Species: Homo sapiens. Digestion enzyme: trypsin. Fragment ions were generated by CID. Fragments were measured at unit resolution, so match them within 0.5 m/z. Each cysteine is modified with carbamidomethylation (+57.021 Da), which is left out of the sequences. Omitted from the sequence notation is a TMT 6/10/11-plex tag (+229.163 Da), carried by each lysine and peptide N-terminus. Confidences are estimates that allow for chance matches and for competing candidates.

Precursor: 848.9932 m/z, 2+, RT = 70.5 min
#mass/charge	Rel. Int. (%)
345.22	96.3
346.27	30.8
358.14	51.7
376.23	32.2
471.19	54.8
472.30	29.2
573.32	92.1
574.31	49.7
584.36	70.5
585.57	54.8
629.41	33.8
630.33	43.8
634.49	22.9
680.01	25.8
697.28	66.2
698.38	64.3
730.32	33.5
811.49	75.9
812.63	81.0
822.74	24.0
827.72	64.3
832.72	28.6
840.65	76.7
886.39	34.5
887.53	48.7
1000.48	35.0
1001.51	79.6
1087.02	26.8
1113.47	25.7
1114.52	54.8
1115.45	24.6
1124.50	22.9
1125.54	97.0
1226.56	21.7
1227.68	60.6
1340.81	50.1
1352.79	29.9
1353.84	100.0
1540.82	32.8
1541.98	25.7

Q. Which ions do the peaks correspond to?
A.
- y3, 345.22
- b1, 358.14
- b2, 471.19
- y5, 573.32
- b3, 584.36
- b5, 811.49
- y8, 886.39
- y9, 1000.48
- y10, 1113.47
- b8, 1124.50
- y11, 1226.56
- b10, 1352.79

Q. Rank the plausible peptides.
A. QLLINPTDLDIGR
Confidence: 0.99
Other possibilities: none found

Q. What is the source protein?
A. Kin of IRRE-like protein 1 (KIRREL1, Q96J84), residues 184 to 196.

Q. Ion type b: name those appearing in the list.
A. b1, b2, b3, b5, b8 and b10.